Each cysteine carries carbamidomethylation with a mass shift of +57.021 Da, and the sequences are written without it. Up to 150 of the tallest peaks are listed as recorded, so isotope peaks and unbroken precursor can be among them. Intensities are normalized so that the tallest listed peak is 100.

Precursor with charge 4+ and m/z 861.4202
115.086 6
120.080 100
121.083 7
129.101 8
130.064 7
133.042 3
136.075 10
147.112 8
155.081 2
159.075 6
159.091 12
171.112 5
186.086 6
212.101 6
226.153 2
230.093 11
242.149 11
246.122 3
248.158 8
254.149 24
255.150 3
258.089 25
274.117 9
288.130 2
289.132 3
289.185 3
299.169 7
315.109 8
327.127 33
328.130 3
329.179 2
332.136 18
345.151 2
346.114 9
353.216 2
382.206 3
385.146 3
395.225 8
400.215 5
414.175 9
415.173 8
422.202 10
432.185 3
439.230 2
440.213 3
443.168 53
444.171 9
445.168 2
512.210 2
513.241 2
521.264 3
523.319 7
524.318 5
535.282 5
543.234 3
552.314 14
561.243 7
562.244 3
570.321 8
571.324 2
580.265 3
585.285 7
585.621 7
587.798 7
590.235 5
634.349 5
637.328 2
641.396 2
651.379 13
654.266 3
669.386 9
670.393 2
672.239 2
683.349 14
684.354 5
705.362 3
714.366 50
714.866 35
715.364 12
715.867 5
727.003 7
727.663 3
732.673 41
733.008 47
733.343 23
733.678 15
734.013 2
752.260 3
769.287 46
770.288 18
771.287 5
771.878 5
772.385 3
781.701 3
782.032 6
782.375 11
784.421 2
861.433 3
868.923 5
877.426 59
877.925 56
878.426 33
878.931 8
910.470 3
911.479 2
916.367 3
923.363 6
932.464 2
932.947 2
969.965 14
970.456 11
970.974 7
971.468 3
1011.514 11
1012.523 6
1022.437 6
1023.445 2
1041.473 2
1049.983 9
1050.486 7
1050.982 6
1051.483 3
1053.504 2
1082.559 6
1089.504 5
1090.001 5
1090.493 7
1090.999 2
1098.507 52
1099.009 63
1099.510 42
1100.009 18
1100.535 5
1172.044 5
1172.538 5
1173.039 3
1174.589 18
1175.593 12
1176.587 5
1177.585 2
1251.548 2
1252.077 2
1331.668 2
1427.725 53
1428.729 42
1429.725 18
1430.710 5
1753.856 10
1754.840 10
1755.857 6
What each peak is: 147.112 y1; 248.158 y2; 395.225 y3; 523.319 y4; 683.349 y5; 910.470 y7; 1011.514 y8; 1174.589 y9; 587.798 y9²⁺; 637.328 y10²⁺; 1427.725 y12; 714.366 y12²⁺; 771.878 y13²⁺; 1753.856 y15; 877.426 y15²⁺; 585.285 y15³⁺; 969.965 y17²⁺; 1049.983 y18²⁺; 1098.507 y19²⁺; 732.673 y19³⁺; 1172.044 y20²⁺; 781.701 y20³⁺; 159.075 b2; 400.215 b4; 570.321 b6; 669.386 b7; 129.101 y1-H2O; 705.362 y12-H2O²⁺; 932.947 y16-NH3²⁺; 1041.473 y18-NH3²⁺; 1089.504 y19-H2O²⁺; 254.149 b3-H2O; 382.206 b4-H2O; 439.230 b5-H2O; 440.213 b5-NH3; 552.314 b6-H2O; 651.379 b7-H2O; 1082.559 b11-H2O; 641.396 a7; 155.081 internal-PG; 171.112 internal-GL; 186.086 internal-QG; 212.101 internal-PN; 230.093 internal-PC-CO; 242.149 internal-LQ; 246.122 internal-SW-CO; 258.089 internal-PC; 274.117 internal-SW; 289.132 internal-CK; 299.169 internal-LQG; 315.109 internal-PCG; 327.127 internal-PND; 329.179 internal-TQV; 345.151 internal-WGT; 346.114 internal-CGQ; 432.185 internal-SWGT; 443.168 internal-PCGQ; 580.265 internal-PNDPGV; 654.266 internal-PCGQPN; 120.080 imm(F); 133.042 imm(C(cam)); 136.075 imm(Y); 159.091 imm(W); 121.083 imm(F) M+1; 255.150 b3-H2O M+1; 328.130 internal-PND M+1; 444.171 internal-PCGQ M+1; 571.324 b6 M+1; 585.621 y15³⁺ M+1; 670.393 b7 M+1; 684.354 y5 M+1; 714.866 y12²⁺ M+1; 715.364 y12²⁺ M+2; 715.867 y12²⁺ M+3; 733.008 y19³⁺ M+1; 733.343 y19³⁺ M+2; 733.678 y19³⁺ M+3; 772.385 y13²⁺ M+1; 782.032 y20³⁺ M+1; 877.925 y15²⁺ M+1; 878.426 y15²⁺ M+2; 878.931 y15²⁺ M+3; 911.479 y7 M+1; 1012.523 y8 M+1; 1050.486 y18²⁺ M+1; 1050.982 y18²⁺ M+2; 1051.483 y18²⁺ M+3; 1090.001 y19-H2O²⁺ M+1; 1090.493 y19-H2O²⁺ M+2; 1090.999 y19-H2O²⁺ M+3; 1099.009 y19²⁺ M+1; 1099.510 y19²⁺ M+2; 1100.009 y19²⁺ M+3; 1172.538 y20²⁺ M+1; 1173.039 y20²⁺ M+2; 1175.593 y9 M+1; 1176.587 y9 M+2; 1177.585 y9 M+3; 1428.729 y12 M+1; 1429.725 y12 M+2
Candidate peptides:
1. GTLQGLVSWGTFPCGQPNDPGVYTQVCKFTK (prob. 99%)
Monoisotopic mass: 3441.6486 Da | Share of listed intensity explained: 82% | Cleavages seen: 20 of 30 | Source protein: Kallikrein-7 (KLK7, P49862) | Location: 213-243 | Species: Homo sapiens | Precursor neutral mass: 3441.652 Da

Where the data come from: Organism of origin: Homo sapiens. Protein digestion was performed with trypsin. Frag. method: HCD.